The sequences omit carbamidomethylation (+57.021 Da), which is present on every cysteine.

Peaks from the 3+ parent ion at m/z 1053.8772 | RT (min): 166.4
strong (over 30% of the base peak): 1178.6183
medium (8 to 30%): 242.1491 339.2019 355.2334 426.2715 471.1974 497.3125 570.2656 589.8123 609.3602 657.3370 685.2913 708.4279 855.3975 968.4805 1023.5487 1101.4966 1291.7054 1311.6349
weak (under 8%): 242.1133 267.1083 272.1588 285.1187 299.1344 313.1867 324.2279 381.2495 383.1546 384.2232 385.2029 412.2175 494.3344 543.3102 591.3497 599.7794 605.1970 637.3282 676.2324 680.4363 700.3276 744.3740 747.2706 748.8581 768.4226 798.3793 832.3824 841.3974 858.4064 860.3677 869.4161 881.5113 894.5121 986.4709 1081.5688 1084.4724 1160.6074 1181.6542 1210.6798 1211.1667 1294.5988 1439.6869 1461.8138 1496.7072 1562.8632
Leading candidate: LQIAACSNQDPLQGTTGLIPLLGIDVWEH - 0.99
Formula: C140H223N37O44S | Bond coverage: 24 of 28 | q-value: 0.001 | Protein match: Superoxide dismutase [Mn], mitochondrial (Sod2, P09671) | Species: Mus musculus | Neutral mass: 3158.610 Da | Residues whose order the peaks leave open: L1-Q2, P11-L12, G17-L18, E28-H29
Fragment annotation: 242.15 b2 | 267.11 y2-H2O | 272.16 internal-TGL | 285.12 y2 | 313.19 internal-QIA | 324.23 internal-LIP | 339.20 internal-PLQ | 355.23 b3 | 381.25 internal-GLIP | 384.22 internal-QIAA | 426.27 b4 | 471.20 y3 | 494.33 internal-PLLGI | 497.31 b5 | 570.27 y4 | 589.81 y10 2+ | 609.36 internal-PLLGID | 657.34 b6 | 685.29 y5 | 744.37 b7 | 798.38 y6 | 855.40 y7 | 858.41 b8 | 968.48 y8 | 986.47 b9 | 1081.57 y9 | 1084.47 b10-NH3 | 1101.50 b10 | 1160.61 y10-H2O | 1178.62 y10 | 1291.71 y11 | 1294.60 b12-NH3 | 1311.63 b12 | 1439.69 b13 | 1461.81 y13 | 1496.71 b14 | 1562.86 y14

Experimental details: organism=Mus musculus. The enzyme used for digestion was trypsin. Setup: Q Exactive Plus, HCD.